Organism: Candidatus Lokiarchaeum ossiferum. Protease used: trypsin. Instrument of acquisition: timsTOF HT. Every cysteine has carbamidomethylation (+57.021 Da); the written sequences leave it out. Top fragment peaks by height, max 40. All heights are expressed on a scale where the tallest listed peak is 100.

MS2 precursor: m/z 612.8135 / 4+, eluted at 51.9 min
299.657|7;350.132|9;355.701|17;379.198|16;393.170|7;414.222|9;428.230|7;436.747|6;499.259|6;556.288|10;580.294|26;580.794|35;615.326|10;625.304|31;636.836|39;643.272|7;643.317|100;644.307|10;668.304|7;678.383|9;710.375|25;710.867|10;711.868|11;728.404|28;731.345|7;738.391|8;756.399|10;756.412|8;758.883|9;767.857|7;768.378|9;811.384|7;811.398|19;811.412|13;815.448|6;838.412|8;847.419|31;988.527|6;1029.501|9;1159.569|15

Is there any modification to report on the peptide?
No, there is none to report.

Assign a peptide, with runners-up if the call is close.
{"VRGDAGSIASDFLGDTAHSVIMTK": 0.99}

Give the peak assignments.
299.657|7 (?);350.132|9 (int SDF);355.701|17 (?);379.198|16 (y3);393.170|7 (?);414.222|9 (b9++);428.230|7 (b4);436.747|6 (?);499.259|6 (b5);556.288|10 (b6);580.294|26 (y11++);580.794|35 (y11++ isotope);615.326|10 (?);625.304|31 (b7-H2O);636.836|39 (y12++);643.272|7 (?);643.317|100 (b7);644.307|10 (?);668.304|7 (?);678.383|9 (y6);710.375|25 (y13++);710.867|10 (?);711.868|11 (?);728.404|28 (a8);731.345|7 (b15++);738.391|8 (b8-H2O);756.399|10 (b8);756.412|8 (?);758.883|9 (y14-H2O++);767.857|7 (?);768.378|9 (?);811.384|7 (?);811.398|19 (y15++);811.412|13 (?);815.448|6 (y7);838.412|8 (y16-NH3++);847.419|31 (?);988.527|6 (?);1029.501|9 (b11);1159.569|15 (y11)

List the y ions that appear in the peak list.
y3, y6, y7, y11, y12, y13 and y15.